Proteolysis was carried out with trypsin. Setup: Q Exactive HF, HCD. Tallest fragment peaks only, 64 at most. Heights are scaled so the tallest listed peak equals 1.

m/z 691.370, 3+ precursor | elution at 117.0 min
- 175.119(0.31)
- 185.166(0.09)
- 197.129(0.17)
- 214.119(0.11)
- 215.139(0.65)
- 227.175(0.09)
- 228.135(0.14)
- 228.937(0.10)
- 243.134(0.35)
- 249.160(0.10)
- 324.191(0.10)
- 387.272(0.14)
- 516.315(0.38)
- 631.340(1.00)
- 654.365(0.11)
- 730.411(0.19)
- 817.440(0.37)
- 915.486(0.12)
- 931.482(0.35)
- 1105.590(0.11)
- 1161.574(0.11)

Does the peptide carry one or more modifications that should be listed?
No, none.

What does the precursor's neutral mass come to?
2071.088 Da, the result of (m/z minus 1.00728) times 3.

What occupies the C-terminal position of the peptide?
Arginine, written R.

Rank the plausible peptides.
ELVNIKDVTENSVDEVIR (prob. 0.99)

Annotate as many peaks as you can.
175.12 [y1] | 387.27 [y3] | 516.32 [y4] | 631.34 [y5] | 730.41 [y6] | 817.44 [y7] | 931.48 [y8] | 1161.57 [y10] | 915.49 [y16 2+] | 243.13 [b2] | 324.19 [b3-H2O] | 215.14 [a2] | 214.12 [VN internal] | 228.14 [NI internal]

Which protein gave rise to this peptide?
3-hydroxyisobutyryl-CoA hydrolase, mitochondrial (hach-1, Q19278), residues 231 to 248.